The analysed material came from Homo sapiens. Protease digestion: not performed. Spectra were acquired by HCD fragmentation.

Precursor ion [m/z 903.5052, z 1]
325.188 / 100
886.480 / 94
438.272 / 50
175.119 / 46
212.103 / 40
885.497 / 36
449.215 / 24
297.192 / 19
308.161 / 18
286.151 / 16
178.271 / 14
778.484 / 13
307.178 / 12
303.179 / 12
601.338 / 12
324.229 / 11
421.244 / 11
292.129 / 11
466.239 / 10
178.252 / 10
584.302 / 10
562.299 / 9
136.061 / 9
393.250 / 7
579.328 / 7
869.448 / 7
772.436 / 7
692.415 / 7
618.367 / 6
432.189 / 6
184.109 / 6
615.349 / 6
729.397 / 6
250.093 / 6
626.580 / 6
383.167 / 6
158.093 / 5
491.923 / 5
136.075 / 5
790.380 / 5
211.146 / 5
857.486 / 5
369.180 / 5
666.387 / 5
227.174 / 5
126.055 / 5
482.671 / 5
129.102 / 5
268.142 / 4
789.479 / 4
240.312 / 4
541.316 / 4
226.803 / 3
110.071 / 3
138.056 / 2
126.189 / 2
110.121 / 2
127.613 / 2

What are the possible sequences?
NPLIYQR (prob. 0.85)

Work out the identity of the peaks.
175.119 = y1, 303.179 = y2, 466.239 = y3, 579.328 = y4, 692.415 = y5, 212.103 = b2, 325.188 = b3, 438.272 = b4, 601.338 = b5, 729.397 = b6, 562.299 = y4-NH3, 772.436 = y6-NH3, 421.244 = b4-NH3, 584.302 = b5-NH3, 184.109 = a2, 297.192 = a3, 885.497 = prec-H2O, 886.480 = prec-NH3, 211.146 = int PL, 227.174 = int LI, 292.129 = int YQ, 324.229 = int PLI, 615.349 = int PLIYQ, 136.075 = Imm-Y